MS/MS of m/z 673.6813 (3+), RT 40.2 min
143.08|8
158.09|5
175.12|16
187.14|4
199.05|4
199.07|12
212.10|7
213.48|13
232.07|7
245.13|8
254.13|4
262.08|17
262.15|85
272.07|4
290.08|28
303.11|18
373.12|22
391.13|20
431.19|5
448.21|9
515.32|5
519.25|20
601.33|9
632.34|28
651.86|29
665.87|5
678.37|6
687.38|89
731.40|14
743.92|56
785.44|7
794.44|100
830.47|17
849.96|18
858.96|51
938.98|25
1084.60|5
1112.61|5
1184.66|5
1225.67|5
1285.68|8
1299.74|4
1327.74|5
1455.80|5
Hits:
#1 AAC(cam)ETLATTNRVVIAGESR (prob. 99%)
Elemental formula: C82H143N27O30S | Calculated mass: 2018.0215 Da | Error: +0.3 ppm | Intensity explained: 89% | Backbone bonds with an ion: 14 of 18 | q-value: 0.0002 | From protein: Methionine adenosyltransferase (SAMN04488557_3453, A0A1I7NTQ4) | Location: 49-67 | Neutral mass: 2018.022 Da
Fragment matches:
| m/z | ion |
|---|---|
| 175.12 | y1 |
| 262.15 | y2 |
| 448.21 | y4 |
| 519.25 | y5 |
| 632.34 | y6 |
| 731.40 | y7 |
| 830.47 | y8 |
| 601.33 | y11++ |
| 651.86 | y12++ |
| 687.38 | y13++ |
| 743.92 | y14++ |
| 794.44 | y15++ |
| 858.96 | y16++ |
| 938.98 | y17++ |
| 143.08 | b2 |
| 303.11 | b3 |
| 158.09 | y1-NH3 |
| 245.13 | y2-NH3 |
| 431.19 | y4-NH3 |
| 1285.68 | y12-NH3 |
| 678.37 | y13-H2O++ |
| 785.44 | y15-H2O++ |
| 849.96 | y16-H2O++ |
| 232.07 | int AC(cam) |
| 262.08 | int C(cam)E-CO |
| 272.07 | int C(cam)E-H2O |
| 290.08 | int C(cam)E |
| 373.12 | int C(cam)ET-H2O |
| 391.13 | int C(cam)ET |

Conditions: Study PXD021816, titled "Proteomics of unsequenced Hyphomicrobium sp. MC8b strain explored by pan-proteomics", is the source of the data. The specimen is from Hyphomicrobium sp. MC8b. The peptides come from proteins digested with trypsin. The measurements were made on Q Exactive HF.